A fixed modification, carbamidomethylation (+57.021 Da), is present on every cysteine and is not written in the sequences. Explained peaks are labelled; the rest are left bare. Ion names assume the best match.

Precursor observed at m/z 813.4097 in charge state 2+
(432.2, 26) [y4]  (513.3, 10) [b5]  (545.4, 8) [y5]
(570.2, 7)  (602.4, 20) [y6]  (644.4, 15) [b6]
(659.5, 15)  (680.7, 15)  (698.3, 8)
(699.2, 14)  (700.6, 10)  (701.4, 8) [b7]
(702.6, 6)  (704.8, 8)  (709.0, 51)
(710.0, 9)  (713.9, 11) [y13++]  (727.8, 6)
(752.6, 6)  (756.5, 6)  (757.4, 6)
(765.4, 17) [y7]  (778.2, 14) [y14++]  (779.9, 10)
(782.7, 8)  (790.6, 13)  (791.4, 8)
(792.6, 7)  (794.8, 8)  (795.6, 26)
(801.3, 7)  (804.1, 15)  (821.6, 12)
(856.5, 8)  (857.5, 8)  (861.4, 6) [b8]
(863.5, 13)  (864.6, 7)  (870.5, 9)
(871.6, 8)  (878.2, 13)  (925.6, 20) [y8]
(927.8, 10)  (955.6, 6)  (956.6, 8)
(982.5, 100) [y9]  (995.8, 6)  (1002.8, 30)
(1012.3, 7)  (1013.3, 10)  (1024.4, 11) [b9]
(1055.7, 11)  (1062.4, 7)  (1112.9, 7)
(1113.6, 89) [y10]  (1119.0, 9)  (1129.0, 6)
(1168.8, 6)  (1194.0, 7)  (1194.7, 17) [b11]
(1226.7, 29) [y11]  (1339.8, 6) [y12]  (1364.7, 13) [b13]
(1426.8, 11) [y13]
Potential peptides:
* AQSLIMGCYGIGISR (prob. 0.99)
Modifications: only the fixed ones
Monoisotopic mass: 1624.8065 Da
Precursor mass error: -1.0 ppm
Matched intensity: 48%
Bond coverage: 12 of 14
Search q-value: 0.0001
From protein: Proline--tRNA ligase (proS, A6QGG3)
Organism: Staphylococcus aureus

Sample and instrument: Sample origin: Staphylococcus aureus subsp. aureus str. Newman. Proteins were subjected to digestion with trypsin. How were the ions fragmented? By CID. Fragment tolerance: 0.5 m/z.